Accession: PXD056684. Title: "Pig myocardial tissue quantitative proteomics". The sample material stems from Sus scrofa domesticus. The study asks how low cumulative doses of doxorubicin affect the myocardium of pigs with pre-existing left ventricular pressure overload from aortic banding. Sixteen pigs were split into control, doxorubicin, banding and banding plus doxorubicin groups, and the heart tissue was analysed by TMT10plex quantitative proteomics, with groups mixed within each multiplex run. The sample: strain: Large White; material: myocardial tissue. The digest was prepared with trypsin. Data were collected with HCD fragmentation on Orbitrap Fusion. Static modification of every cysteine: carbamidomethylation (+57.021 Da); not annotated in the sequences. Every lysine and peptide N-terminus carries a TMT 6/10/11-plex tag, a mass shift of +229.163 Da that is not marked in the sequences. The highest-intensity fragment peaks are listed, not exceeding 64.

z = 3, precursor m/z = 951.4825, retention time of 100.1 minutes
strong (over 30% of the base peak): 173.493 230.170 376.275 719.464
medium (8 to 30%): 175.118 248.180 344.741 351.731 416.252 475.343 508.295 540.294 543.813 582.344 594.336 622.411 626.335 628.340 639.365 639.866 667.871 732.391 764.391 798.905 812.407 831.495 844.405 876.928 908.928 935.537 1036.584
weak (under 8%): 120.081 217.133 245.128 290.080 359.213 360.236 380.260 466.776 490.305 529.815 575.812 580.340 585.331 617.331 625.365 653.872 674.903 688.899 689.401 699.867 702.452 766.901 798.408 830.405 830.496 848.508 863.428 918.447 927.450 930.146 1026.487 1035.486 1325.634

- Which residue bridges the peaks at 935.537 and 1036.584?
  The distance between the peaks is 101.047, which fits the residue mass of threonine (T), 101.048.

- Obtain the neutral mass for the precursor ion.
  2851.426 Da, i.e. (m/z − 1.00728) × 3.

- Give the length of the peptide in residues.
  18 residues long.

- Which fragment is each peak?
  120.081 -> F immonium, 217.133 -> int PF-CO, 230.170 -> whole tag, 245.128 -> int PF, 290.080 -> int EC, 359.213 -> b1, 360.236 -> y4++, 376.275 -> y1, 416.252 -> b3++, 466.776 -> b4++, 475.343 -> y2, 540.294 -> b5++, 575.812 -> b6++, 617.331 -> b7-H2O++, 622.411 -> y3, 626.335 -> b7++, 699.867 -> b8++, 719.464 -> y4, 764.391 -> b9++, 830.496 -> y5-H2O, 831.495 -> b3, 844.405 -> b10++, 848.508 -> y5, 908.928 -> b11++, 930.146 -> precursor-CH4SO+++, 935.537 -> y6, 1036.584 -> y7

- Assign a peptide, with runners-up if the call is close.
  #1 EKDTM[Oxidation]ATFECETSEPFVK [99%]

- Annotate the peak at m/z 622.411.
  That's y3 at m/z 622.411, in other words the last 3 residues (FVK), charge 1+.

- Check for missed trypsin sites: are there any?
  The sequence shows 1: after K2.

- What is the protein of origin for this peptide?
  Titin (A0A8D0P1X1), residues 2137 to 2154 (not unique: other genes encoding it, 31).

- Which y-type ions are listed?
  y1, y2, y3, y4, y5, y6 and y7.